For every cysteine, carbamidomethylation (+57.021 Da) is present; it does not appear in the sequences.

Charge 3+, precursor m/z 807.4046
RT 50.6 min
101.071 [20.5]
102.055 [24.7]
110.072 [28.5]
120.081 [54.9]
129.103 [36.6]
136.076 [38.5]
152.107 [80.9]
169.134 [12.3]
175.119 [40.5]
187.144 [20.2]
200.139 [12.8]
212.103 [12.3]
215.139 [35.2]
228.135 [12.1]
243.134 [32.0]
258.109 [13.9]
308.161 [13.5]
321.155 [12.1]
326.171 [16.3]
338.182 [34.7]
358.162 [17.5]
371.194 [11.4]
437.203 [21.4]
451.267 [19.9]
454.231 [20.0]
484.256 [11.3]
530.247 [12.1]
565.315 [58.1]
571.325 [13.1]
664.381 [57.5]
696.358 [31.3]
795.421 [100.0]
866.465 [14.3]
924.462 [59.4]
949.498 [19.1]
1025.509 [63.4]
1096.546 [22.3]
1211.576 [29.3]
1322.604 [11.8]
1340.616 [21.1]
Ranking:
* LEQEK[Crotonyl]VATLEDATEMVNLYR - 0.99
Mods: crotonylation on K5; Elemental formula: C105H170N26O37S; Mass error: -0.9 ppm; Bond coverage: 16 of 19; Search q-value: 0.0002; From protein: 2-oxoglutarate dehydrogenase E1 component (sucA, P0AFG5); Residues: 491-510; Taxon: Escherichia coli; Neutral mass: 2419.192 Da; Order not shown by the fragments: L1-E2, E4-K5, E14-M15
Peak identities: y1 175.119, y2 338.182, y3 451.267, y4 565.315, y5 664.381, y7 924.462, y8 1025.509, y9 1096.546, y10 1211.576, y11 1340.616, b2 243.134, b3 371.194, b5 696.358, b6 795.421, b7 866.465, b8++ 484.256, y2-NH3 321.155, y11-H2O 1322.604, b8-H2O 949.498, a2 215.139, int. NL-CO 200.139, int. NL 228.135, int. EQ 258.109, int. EK[Crotonyl]-H2O 308.161, int. EK[Crotonyl] 326.171, int. LED 358.162, int. QEK[Crotonyl] 454.231, imm Q 101.071, imm E 102.055, imm Y 136.076

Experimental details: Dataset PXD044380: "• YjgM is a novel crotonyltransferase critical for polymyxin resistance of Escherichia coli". organism=Escherichia coli. Experimental condition: material: whole-cell protein; genotype: wild type; extract: crotonyl-lysine peptide enrichment. Proteins were subjected to digestion with trypsin. Spectra from Q Exactive, fragmentation method HCD.